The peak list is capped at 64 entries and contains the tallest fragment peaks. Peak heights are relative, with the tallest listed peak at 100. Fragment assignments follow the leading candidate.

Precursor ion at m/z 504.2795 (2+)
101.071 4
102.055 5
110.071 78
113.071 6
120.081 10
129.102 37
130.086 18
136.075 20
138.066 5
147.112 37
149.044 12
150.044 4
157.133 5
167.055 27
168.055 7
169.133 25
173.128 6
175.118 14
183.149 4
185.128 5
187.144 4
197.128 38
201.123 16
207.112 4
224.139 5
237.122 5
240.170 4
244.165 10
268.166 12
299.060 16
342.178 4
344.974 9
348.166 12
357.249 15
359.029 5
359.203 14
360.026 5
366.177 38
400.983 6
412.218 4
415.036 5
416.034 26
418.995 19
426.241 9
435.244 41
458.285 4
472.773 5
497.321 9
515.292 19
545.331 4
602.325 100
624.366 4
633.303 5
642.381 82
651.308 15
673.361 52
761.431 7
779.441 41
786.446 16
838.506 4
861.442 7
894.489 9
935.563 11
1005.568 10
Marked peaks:
110.071: imm(H)
129.102: y1-H2O
130.086: y1-NH3
147.112: y1
201.123: a2
348.166: b3-H2O
357.249: y3
366.177: b3
545.331: y5
624.366: y6-H2O
633.303: b6-H2O
642.381: y6
651.308: b6
761.431: y7-H2O
779.441: y7
861.442: b8
Best candidate: DLHPSTPLK (prob. 0.99)
Modified residues: none
Molecular formula: C45H74N12O14
Calculated mass: 1006.5447 Da
Intensity explained: 39%
Bonds covered: 5 of 8
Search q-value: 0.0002
Protein match: Protein O-mannosyl-transferase TMTC3 (TMTC3, Q6ZXV5)
Position in protein: 41-49
Protein's organism: Homo sapiens

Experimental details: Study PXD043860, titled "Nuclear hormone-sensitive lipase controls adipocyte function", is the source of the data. Sample from Homo sapiens. S-trap trypsin digestion overnight; nanoLC-MS/MS on UltiMate 3000 with C18 column, 60 min gradient; Q Exactive Plus data-dependent acquisition, top 10 HCD, Orbitrap MS1 70000 and MS2 17500 resolution. Proteolysis: trypsin. Peaks come from MaxQuant's processed lists, in which most multiply charged fragments are given as 1+.